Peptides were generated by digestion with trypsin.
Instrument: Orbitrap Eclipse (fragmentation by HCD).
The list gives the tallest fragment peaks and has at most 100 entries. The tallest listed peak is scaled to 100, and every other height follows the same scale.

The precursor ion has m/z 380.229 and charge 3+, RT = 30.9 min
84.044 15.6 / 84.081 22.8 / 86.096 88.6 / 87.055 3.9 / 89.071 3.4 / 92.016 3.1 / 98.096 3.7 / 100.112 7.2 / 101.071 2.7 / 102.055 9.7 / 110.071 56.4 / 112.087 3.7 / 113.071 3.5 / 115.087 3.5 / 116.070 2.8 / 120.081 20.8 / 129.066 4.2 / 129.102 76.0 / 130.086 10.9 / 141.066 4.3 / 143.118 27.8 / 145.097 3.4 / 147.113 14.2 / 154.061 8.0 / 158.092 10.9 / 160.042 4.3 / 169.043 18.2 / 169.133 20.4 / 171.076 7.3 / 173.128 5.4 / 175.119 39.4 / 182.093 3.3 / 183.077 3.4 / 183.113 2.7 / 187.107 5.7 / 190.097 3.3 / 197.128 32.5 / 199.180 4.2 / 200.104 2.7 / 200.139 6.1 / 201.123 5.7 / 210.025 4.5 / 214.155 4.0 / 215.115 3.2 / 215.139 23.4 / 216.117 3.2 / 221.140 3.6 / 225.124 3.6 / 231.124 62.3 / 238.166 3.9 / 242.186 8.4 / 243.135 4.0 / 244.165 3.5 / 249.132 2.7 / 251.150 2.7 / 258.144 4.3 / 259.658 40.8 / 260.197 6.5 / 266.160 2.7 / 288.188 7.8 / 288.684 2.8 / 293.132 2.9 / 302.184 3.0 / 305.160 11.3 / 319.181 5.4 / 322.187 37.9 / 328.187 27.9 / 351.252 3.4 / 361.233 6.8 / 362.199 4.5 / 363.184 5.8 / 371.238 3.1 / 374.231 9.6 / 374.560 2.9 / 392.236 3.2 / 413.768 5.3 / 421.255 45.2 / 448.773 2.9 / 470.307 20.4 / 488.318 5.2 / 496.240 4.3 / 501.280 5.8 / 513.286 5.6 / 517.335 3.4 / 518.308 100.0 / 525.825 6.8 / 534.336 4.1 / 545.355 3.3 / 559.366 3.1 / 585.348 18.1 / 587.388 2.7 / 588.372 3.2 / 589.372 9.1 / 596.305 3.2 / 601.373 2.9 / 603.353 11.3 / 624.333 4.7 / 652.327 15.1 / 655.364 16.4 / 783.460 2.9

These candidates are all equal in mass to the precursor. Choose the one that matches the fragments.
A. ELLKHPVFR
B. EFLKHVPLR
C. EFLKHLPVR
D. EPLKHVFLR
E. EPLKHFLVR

Which one? A, ELLKHPVFR.

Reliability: 99%
Marked peaks:
175.119,y1
322.187,y2
421.255,y3
518.308,y4
259.658,y4^2
655.364,y5
328.187,y5^2
783.460,y6
392.236,y6^2
448.773,y7^2
243.135,b2
158.092,y1-17
305.160,y2-17
501.280,y4-17
225.124,b2-18
302.184,b5-18^2
102.055,a1
215.139,a2
169.133,int PV-28
197.128,int PV
238.166,int KH-28
242.186,int LK
266.160,int KH
84.044,Imm-E-18
84.081,Imm-K-17
86.096,Imm-L/I
110.071,Imm-H
112.087,Imm-R-17
120.081,Imm-F